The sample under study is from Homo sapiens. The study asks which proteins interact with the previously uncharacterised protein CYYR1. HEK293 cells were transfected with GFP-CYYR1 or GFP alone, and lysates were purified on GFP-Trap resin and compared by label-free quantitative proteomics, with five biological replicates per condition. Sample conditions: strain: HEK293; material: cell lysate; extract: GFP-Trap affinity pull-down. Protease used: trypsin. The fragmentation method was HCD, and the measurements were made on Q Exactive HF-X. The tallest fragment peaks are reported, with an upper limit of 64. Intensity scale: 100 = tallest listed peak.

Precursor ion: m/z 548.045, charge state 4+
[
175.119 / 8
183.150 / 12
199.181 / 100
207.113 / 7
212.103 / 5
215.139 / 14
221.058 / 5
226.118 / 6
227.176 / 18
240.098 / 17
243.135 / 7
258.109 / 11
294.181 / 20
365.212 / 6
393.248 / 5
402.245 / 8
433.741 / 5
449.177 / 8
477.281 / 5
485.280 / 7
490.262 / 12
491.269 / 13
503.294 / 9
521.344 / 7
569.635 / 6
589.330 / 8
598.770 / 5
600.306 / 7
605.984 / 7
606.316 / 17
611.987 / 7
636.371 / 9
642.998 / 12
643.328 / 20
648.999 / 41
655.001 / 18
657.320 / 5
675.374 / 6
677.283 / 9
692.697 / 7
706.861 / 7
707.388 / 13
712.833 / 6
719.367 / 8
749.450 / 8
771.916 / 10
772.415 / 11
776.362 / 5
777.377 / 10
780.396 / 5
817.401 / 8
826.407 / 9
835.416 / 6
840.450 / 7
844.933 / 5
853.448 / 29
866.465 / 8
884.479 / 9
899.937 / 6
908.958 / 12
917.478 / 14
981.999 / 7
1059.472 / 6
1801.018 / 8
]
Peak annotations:
* 294.181 = y2 +FK
* 393.248 = y3 +V
* 521.344 = y4 +K
* 636.371 = y5 +D
* 749.450 = y6 +I
* 707.388 = y11++
* 771.916 = y12++ +E
* 853.448 = y13++ +Y
* 917.478 = y14++ +Q
* 611.987 = y14+++
* 981.999 = y15++ +E
* 655.001 = y15+++
* 692.697 = y16+++ +I
* 227.176 = b2 +LI
* 844.933 = y13-NH3++
* 908.958 = y14-NH3++
* 643.328 = b10-H2O++
* 826.407 = b13-NH3++
* 199.181 = a2
* 215.139 = IE-CO internal
* 240.098 = EQ-H2O internal
* 243.135 = IE internal
* 258.109 = EQ internal
* 490.262 = DKVF internal
* 772.415 = y12++ iso1
Call: LIEQYELREEHIDKVFK
Match confidence: 0.99
Theoretical neutral mass: 2188.1528 Da; Explained intensity: 55%; Protein: Alpha-taxilin (TXLNA, P40222); Position in protein: 312-328; Taxon: Homo sapiens